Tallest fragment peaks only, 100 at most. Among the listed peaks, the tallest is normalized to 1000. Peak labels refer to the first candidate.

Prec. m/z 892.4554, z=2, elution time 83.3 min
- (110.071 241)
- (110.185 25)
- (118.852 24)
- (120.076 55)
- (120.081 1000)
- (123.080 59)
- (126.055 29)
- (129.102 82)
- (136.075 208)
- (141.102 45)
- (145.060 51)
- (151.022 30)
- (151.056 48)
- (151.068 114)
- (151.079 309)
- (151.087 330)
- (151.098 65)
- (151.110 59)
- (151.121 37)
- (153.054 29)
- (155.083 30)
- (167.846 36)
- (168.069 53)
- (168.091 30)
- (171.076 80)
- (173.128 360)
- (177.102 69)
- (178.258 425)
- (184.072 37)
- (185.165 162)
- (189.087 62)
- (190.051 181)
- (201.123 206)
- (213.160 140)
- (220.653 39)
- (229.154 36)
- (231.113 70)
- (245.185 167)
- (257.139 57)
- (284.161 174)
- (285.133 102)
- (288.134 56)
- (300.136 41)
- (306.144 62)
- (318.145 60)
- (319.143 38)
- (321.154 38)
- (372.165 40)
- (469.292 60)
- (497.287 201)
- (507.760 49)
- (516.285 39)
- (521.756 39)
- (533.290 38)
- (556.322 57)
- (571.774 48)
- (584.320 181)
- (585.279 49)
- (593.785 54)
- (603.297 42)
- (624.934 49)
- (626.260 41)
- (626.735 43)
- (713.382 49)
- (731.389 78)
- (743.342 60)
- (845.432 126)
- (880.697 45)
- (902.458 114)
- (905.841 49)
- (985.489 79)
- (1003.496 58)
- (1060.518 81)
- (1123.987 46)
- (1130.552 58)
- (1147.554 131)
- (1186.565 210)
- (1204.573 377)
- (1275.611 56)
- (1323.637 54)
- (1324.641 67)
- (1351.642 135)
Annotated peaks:
y_2 +LL 245.185
b_2 +LV 213.160
b_4 +FH 497.287
b_5 +S 584.320
b_6 +F 731.389
b_8 +GG 845.432
b_9 +G 902.458
b_10 +T 1003.496
b_11 +G 1060.518
b_12 +S 1147.554
b_13 +G 1204.573
b_14 +F 1351.642
b_6-H2O 713.382
b_10-H2O 985.489
b_11-H2O²⁺ 521.756
b_13-H2O 1186.565
b_13-H2O²⁺ 593.785
a_2 185.165
a_4 469.292
a_5 556.322
internal-GS 145.060
internal-TS-H2O 171.076
internal-SL-CO 173.128
internal-TS 189.087
internal-SL 201.123
internal-FH-CO 257.139
internal-FH 285.133
internal-GFT-H2O 288.134
internal-GFT 306.144
internal-FGGG 319.143
internal-FHS 372.165
immonium H 110.071
immonium F 120.081
Putative IDs:
1. LVFHSFGGGTGSGFTSLL (prob. 0.99)
Chemical formula: C83H122N20O24 | Theoretical neutral mass: 1782.8941 Da

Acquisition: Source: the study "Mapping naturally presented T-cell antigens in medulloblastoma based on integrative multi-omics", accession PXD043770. Material from Homo sapiens was analysed. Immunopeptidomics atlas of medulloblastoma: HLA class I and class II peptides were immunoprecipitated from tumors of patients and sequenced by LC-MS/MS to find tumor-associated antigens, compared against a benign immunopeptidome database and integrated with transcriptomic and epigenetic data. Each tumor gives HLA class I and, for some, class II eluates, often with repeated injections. Sample conditions: material: brain tumor tissue; clinical group: medulloblastoma; extract: HLA class II immunoprecipitation (Tü39 and L243). No protease was added before measurement. Run on Orbitrap Fusion Lumos, fragmented with HCD.